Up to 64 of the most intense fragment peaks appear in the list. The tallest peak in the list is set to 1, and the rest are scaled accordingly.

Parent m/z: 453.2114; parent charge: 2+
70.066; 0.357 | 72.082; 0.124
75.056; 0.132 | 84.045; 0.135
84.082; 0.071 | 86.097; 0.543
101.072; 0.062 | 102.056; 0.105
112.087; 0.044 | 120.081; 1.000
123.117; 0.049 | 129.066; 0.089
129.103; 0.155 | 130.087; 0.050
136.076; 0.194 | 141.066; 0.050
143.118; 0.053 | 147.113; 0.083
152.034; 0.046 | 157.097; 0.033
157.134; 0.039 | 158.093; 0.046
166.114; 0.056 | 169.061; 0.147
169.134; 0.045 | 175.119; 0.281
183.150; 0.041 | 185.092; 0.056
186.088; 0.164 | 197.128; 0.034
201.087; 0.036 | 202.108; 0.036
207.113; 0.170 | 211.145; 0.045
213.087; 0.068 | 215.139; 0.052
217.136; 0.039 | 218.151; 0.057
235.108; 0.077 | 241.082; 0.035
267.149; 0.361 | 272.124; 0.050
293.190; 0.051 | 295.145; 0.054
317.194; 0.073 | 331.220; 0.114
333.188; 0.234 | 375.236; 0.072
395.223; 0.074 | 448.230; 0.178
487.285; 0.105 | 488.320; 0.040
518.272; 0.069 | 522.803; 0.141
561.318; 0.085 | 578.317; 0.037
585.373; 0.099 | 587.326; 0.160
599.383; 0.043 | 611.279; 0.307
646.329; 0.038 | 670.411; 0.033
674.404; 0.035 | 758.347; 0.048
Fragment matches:
m/z 175.119: y1 +R
m/z 333.188: y3 +GT
m/z 611.279: y5 +YD
m/z 758.347: y6 +F
m/z 295.145: b2 +FF
m/z 158.093: y1-NH3
m/z 267.149: a2
m/z 112.087: immonium R-NH3
m/z 120.081: immonium F
m/z 136.076: immonium Y
Peptide candidates:
* FFYDGTR | 85%
Molecular formula: C43H56N10O12
Calculated monoisotopic mass: 904.4079 Da
Error: +0.4 ppm
Intensity explained: 35%
Backbone bonds with an ion: 4 of 6
Protein: Kinase (Esi_0030_0140, D8LKK9)
Position in protein: 339-345

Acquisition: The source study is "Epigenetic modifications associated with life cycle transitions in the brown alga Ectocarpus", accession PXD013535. Sample organism: Ectocarpus siliculosus. Conditions of this sample: strain: Ec32; material: histones from isolated nuclei; extract: acid-extracted histones, SDS-PAGE gel band, protease digest. Digested with trypsin. Instrument used: Q Exactive HF-X. Fragmentation used: HCD.